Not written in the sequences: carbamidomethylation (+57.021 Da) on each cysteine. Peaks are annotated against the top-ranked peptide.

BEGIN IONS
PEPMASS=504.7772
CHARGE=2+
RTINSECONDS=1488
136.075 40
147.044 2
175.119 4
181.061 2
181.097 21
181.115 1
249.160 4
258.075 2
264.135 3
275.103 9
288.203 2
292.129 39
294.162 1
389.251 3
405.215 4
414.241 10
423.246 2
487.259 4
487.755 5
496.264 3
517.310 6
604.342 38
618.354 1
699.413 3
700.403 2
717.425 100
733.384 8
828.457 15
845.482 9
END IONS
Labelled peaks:
y1: 175.119
y2: 288.203
y3: 389.251
y4: 517.310
y5: 604.342
y6: 717.425
y7: 845.482
y7++: 423.246
b2: 292.129
b3: 405.215
y5-NH3++: 294.162
y6-H2O: 699.413
y6-NH3: 700.403
y7-NH3: 828.457
y7-H2O++: 414.241
b2-NH3: 275.103
a2: 264.135
precursor-NH3++: 496.264
immonium Y: 136.075
Rank 1: YQLSQTLR
Assignment confidence: near certain, 99%
Runners-up: none
Calculated mass: 1007.5400 Da
Error: -0.1 ppm
Cleavages seen: 7 of 7
From protein: Uncharacterized protein (FEAC_18150, A0A0D8FT46)
Protein's organism: Ferrimicrobium acidiphilum
Measured neutral mass: 1007.540 Da
Residues the ladder does not order: none

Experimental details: The sample under study is from Ferrimicrobium acidiphilum DSM 19497. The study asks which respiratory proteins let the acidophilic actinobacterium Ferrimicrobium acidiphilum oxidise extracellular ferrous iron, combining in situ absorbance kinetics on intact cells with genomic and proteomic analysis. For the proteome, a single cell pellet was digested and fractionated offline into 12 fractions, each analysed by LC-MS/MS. Proteolysis was carried out with trypsin. MS2 spectra: HCD, acquired on Orbitrap Fusion.